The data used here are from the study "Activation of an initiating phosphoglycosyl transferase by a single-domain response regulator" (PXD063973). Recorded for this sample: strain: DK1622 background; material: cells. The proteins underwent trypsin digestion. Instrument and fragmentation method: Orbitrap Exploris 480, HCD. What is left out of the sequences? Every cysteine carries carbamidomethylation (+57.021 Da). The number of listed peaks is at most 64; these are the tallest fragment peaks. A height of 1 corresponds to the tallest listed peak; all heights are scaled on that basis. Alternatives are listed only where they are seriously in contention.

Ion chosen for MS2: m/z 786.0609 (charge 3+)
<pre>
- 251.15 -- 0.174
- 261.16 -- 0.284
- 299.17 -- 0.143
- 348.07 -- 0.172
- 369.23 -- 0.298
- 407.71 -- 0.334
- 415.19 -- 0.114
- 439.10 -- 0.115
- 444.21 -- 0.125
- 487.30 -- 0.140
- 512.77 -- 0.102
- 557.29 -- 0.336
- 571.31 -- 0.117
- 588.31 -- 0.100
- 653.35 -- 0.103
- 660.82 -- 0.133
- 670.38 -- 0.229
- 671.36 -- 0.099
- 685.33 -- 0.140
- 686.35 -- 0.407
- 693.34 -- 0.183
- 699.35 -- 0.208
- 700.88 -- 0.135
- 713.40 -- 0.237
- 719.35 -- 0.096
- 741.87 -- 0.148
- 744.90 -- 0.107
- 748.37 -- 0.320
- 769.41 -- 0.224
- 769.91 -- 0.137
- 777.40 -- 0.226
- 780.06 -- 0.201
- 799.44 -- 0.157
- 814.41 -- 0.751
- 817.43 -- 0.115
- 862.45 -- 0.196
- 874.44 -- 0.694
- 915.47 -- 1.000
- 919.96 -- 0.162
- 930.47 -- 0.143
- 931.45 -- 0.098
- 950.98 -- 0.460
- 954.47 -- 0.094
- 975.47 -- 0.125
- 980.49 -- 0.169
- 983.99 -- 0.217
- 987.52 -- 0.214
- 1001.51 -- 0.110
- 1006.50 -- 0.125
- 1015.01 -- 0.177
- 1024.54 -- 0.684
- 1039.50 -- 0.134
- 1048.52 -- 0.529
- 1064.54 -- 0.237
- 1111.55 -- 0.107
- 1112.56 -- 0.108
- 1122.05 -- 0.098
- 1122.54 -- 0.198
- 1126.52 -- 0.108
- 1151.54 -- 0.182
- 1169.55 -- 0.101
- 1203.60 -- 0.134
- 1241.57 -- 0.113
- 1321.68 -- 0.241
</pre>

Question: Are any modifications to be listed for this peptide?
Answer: None to report.

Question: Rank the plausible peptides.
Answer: LFEQDWHAVDKISGQDQALR (confidence 99%)

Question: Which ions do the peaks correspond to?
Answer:
  261.16 b2
  487.30 y4
  685.33 b11 2+
  699.35 y18 3+
  700.88 y13 2+
  741.87 b12 2+
  748.37 y19 3+
  769.41 y14 2+
  780.06 precursor-H2O 3+
  862.45 y15 2+
  874.44 y8
  919.96 y16 2+
  975.47 y17-NH3 2+
  983.99 y17 2+
  987.52 y9
  1039.50 y18-H2O 2+
  1048.52 y18 2+
  1122.05 y19 2+
  1122.54 y19 2+ isotope
  1126.52 b9
  1241.57 b10